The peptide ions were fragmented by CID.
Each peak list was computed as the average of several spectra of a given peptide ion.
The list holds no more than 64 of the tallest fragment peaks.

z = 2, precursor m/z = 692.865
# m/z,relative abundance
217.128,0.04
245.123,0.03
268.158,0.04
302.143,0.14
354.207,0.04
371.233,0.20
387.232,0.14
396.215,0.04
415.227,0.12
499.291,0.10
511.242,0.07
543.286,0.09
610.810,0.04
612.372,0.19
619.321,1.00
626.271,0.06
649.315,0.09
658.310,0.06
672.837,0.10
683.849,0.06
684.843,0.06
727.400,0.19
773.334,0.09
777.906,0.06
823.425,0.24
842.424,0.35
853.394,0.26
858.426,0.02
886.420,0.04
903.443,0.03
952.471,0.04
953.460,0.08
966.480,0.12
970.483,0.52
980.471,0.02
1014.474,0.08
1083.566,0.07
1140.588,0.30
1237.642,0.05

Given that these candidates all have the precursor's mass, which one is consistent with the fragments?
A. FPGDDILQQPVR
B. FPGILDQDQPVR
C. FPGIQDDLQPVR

Answer: C
The b and y ion matches total 10 for A, 12 for B and 18 for C.

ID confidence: high
Peak labels:
217.128,a2
245.123,b2
268.158,internal PGI
302.143,b3
354.207,y3-NH3
371.233,y3
387.232,a4
396.215,internal PGIQ
415.227,b4
499.291,y4
511.242,internal PGIQD
543.286,b5
610.810,y11-NH3^2
612.372,y5
619.321,y11^2
626.271,internal PGIQDD
658.310,b6
683.849,p-H2O^2
727.400,y6
773.334,b7
842.424,y7
858.426,a8
886.420,b8
952.471,y8-H2O
953.460,y8-NH3
970.483,y8
1014.474,b9
1083.566,y9
1140.588,y10
1237.642,y11